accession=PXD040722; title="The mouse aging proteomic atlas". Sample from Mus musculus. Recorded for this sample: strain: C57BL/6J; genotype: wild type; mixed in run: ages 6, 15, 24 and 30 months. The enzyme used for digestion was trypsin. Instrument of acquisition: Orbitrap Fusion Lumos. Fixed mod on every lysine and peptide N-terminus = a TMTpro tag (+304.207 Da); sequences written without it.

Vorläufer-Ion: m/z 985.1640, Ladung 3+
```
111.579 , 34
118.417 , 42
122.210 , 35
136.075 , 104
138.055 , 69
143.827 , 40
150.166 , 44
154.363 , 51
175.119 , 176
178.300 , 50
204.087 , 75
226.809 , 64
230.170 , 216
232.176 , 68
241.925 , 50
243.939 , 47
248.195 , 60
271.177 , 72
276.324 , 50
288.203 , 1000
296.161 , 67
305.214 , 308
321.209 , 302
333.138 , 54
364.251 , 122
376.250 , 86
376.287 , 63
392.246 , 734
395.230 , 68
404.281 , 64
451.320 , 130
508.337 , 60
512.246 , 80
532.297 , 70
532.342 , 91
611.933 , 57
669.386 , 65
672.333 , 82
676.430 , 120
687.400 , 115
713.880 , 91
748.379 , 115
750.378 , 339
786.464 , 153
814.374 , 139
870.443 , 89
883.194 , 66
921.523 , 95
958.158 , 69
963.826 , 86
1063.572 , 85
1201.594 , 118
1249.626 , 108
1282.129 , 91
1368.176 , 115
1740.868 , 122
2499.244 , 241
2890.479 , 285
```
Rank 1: SPPTVYNSPTDKEDYM(ox)TDLR
ID confidence: 90%
Alternative assignments: n/a
Molecular formula: C116[13C]14H203N27[15N]4O44S; Calculated monoisotopic mass: 2952.4672 Da; Cleavages seen: 7 of 19; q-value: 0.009; Protein: Transmembrane protein 209 (Tmem209, Q8BRG8); Protein positions: 221-240; Taxon: Mus musculus; Precursor neutral mass: 2952.470 Da; Stretches of unproven order: P2-T4, Y6-N7, S8-D14, Y15-D18
Peak labels: 175.119 -> y1+, 288.203 -> y2+, 814.374 -> y6+, 392.246 -> b1+, 687.400 -> b4+, 786.464 -> b5+, 1063.572 -> b7+, 271.177 -> y2-NH3+, 750.378 -> y6-CH4SO+, 669.386 -> b4-H2O+, 364.251 -> a1+, 963.826 -> precursor-CH4SO+++, 296.161 -> internal-PPT, 395.230 -> internal-PPTV, 672.333 -> internal-PPTVYN, 136.075 -> Y immonium, 305.214 -> whole tag